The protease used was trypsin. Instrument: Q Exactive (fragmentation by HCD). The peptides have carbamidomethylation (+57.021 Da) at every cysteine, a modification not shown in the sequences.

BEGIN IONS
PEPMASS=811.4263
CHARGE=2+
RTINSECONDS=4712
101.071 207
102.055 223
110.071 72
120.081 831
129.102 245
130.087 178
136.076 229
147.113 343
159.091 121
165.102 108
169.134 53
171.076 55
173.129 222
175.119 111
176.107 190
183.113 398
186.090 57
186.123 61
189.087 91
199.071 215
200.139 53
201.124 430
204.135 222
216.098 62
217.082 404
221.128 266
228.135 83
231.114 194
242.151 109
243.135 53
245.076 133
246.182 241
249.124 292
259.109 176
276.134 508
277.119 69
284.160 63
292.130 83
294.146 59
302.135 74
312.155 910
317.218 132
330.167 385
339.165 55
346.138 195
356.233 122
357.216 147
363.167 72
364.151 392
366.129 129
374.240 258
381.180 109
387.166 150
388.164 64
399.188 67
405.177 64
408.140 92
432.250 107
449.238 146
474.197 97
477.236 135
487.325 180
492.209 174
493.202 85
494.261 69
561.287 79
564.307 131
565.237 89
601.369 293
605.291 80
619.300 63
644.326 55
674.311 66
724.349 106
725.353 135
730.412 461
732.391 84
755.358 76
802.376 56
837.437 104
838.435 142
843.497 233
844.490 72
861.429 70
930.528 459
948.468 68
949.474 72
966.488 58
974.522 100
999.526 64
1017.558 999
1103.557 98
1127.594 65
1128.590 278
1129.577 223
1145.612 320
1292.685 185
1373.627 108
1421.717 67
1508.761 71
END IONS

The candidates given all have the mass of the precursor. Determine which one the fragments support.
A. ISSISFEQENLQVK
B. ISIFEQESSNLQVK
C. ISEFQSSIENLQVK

Pick C, ISEFQSSIENLQVK.

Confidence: 99%
Ion assignments: 101.071 Q immonium | 102.055 E immonium | 120.081 F immonium | 129.102 y1-H2O | 130.087 y1-NH3 | 147.113 y1 | 173.129 a2 | 183.113 b2-H2O | 189.087 int(SE-CO) | 199.071 int(SE-H2O) | 200.139 int(NL-CO) | 201.124 b2 | 216.098 int(QS) | 217.082 int(SE) | 228.135 int(NL) | 242.151 int(LQ) | 243.135 int(IE) | 246.182 y2 | 249.124 int(EF-CO) | 259.109 int(EF-H2O) | 276.134 int(FQ) | 277.119 int(EF) | 312.155 b3-H2O | 330.167 b3 | 346.138 int(SEF-H2O) | 357.216 y3-NH3 | 363.167 int(FQS) | 364.151 int(SEF) | 374.240 y3 | 387.166 int(EFQ-H2O) | 405.177 int(EFQ) | 449.238 a4 | 477.236 b4 | 487.325 y4 | 492.209 int(SEFQ) | 564.307 y10-H2O++ | 601.369 y5 | 605.291 b5 | 674.311 b6-H2O | 730.412 y6 | 843.497 y7 | 930.528 y8 | 1017.558 y9 | 1128.590 y10-NH3 | 1145.612 y10 | 1292.685 y11 | 1421.717 y12 | 1508.761 y13
Further peaks fit a co-eluting peptide: MSGGWELELNGTEAK, charge 2, m/z 811.38; its peaks: 732.391 y7 | 861.429 y8 | 974.522 y9 | 1103.557 y10